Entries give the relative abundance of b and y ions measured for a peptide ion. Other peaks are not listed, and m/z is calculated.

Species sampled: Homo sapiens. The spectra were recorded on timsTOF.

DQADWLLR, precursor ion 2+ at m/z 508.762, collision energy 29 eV
244.0928 0.507 [b2]
288.2030 1.000 [y2]
315.1299 0.608 [b3]
401.2871 0.521 [y3]
587.3664 0.459 [y4]
702.3933 0.372 [y5]
773.4304 0.858 [y6]

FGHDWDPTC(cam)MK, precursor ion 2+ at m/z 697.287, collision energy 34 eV
278.1533 0.170 [y2]
342.1561 0.609 [b3]
438.1839 0.324 [y3]
457.1830 0.412 [b4]
539.2316 0.343 [y4]
636.2844 1.000 [y5]
643.2623 0.403 [b5]
751.3113 0.203 [y6]
758.2892 0.164 [b6]
937.3906 0.200 [y7]
956.3897 0.127 [b8]
1052.4176 0.239 [y8]
1116.4204 0.076 [b9]
1189.4764 0.146 [y9]

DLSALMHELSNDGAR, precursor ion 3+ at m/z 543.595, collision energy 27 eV
303.1775 0.419 [y3]
387.1874 0.593 [b4]
532.2474 0.634 [y5]
619.2794 0.582 [y6]
657.3170 0.424 [y12++]
692.3141 0.768 [b13++]
700.8330 1.000 [y13++]
732.3635 0.221 [y7]
768.3709 0.267 [b7]
861.4061 0.500 [y8]
998.4650 0.302 [y9]

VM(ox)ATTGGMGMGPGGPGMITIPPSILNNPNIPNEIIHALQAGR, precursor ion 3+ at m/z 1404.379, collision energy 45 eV
822.3484 0.969 [b9]
953.3889 0.656 [b10]
1010.4104 1.000 [b11]
1164.4846 0.531 [b13]
1189.6506 0.828 [y22++]

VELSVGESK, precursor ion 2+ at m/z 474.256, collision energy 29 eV
229.1183 0.128 [b2]
234.1448 0.183 [y2]
363.1874 0.345 [y3]
420.2089 0.179 [y4]
429.2344 0.232 [b4]
519.2773 0.192 [y5]
528.3028 0.094 [b5]
606.3093 0.520 [y6]
714.3668 0.083 [b7]
719.3934 1.000 [y7]
848.4360 0.554 [y8]

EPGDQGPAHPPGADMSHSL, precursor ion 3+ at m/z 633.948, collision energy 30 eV
356.1928 0.581 [y3]
457.7055 0.455 [y9++]
493.7200 0.611 [b10++]
506.2318 0.737 [y10++]
527.2096 0.268 [b5]
574.2654 0.288 [y5]
574.7613 0.515 [y11++]
584.2311 0.217 [b6]
658.8062 0.561 [y13++]
687.3170 1.000 [y14++]
689.2923 0.308 [y6]
729.3093 0.611 [b15++]
751.3463 0.495 [y15++]
752.3210 0.697 [b8]
760.3294 0.237 [y7]
808.8597 0.263 [y16++]
817.3509 0.283 [y8]
837.3705 0.535 [y17++]
889.3799 0.384 [b9]
914.4036 0.293 [y9]
1011.4564 0.268 [y10]

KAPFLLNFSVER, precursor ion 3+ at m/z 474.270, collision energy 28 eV
304.1616 0.215 [y2]
319.1689 0.719 [y5++]
403.2299 1.000 [y3]
444.2605 0.526 [b4]
490.2620 0.333 [y4]
557.3446 0.830 [b5]
611.3350 0.281 [y10++]
637.3304 0.378 [y5]
670.4286 0.311 [b6]
751.3734 0.689 [y6]
784.4716 0.556 [b7]
864.4574 0.341 [y7]
1124.6099 0.319 [y9]

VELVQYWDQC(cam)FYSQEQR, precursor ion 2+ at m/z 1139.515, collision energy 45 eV
342.2024 0.513 [b3]
432.2201 0.449 [y3]
441.2708 0.652 [b4]
560.2787 0.411 [y4]
569.3293 0.620 [b5]
647.3107 1.000 [y5]
732.3926 0.633 [b6]
810.3741 0.279 [y6]
918.4720 0.874 [b7]
957.4424 0.279 [y7]
1033.4989 0.266 [b8]
1117.4731 0.222 [y8]
1161.5575 0.215 [b9]
1245.5317 0.329 [y9]
1360.5586 0.310 [y10]
1468.6566 0.620 [b11]
1546.6379 0.411 [y11]
1631.7198 0.291 [b12]

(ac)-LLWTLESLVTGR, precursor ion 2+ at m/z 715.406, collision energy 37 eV
232.1404 0.600 [y2]
269.1860 0.448 [b2]
333.1881 0.368 [y3]
432.2565 0.288 [y4]
455.2653 1.000 [b3]
545.3406 0.800 [y5]
556.3130 0.872 [b4]
632.3726 0.952 [y6]
761.4152 0.648 [y7]
874.4993 0.496 [y8]
975.5469 0.936 [y9]
1161.6262 0.672 [y10]

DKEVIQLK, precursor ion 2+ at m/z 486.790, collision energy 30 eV
244.1292 0.390 [b2]
260.1969 0.415 [y2]
373.1718 0.195 [b3]
388.2554 0.302 [y3]
472.2402 0.302 [b4]
501.3395 0.252 [y4]
585.3243 0.220 [b5]
600.4079 1.000 [y5]
713.3828 0.227 [b6]
729.4505 0.936 [y6]
826.4669 0.188 [b7]

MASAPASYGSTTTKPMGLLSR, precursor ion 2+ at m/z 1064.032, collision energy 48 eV
361.1540 0.478 [b4]
488.3191 0.728 [y4]
616.2759 1.000 [b7]
676.3810 0.596 [y6]
773.4338 0.765 [y7]
901.5288 0.338 [y8]
1103.6241 0.243 [y10]
1291.7039 0.537 [y12]
1354.6307 0.375 [b14]
1511.7887 0.287 [y14]

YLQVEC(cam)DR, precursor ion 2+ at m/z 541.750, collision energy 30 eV
277.1547 0.263 [b2]
405.2133 0.302 [b3]
450.1765 0.279 [y3]
504.2816 0.286 [b4]
579.2191 1.000 [y4]
633.3243 0.263 [b5]
678.2875 0.821 [y5]
806.3461 0.569 [y6]
919.4302 0.290 [y7]

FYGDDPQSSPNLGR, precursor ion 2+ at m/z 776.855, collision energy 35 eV
232.1404 0.404 [y2]
311.1390 0.310 [b2]
345.2245 0.515 [y3]
368.1605 0.690 [b3]
459.2674 0.316 [y4]
483.1874 0.573 [b4]
556.3202 0.690 [y5]
598.2144 0.906 [b5]
643.3522 0.532 [y6]
730.3842 0.625 [y7]
823.3257 0.737 [b7]
858.4428 0.345 [y8]
910.3577 0.515 [b8]
955.4955 1.000 [y9]
997.3898 0.187 [b9]
1070.5225 0.503 [y10]
1185.5494 0.263 [y11]
1242.5709 0.433 [y12]
1378.5909 0.333 [b13]

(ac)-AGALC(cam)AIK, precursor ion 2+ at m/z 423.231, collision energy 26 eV
242.1135 0.339 [b3]
260.1969 0.155 [y2]
331.2340 0.129 [y3]
515.2283 1.000 [b5]
586.2654 0.642 [b6]
699.3494 0.274 [b7]
732.4073 0.252 [y7]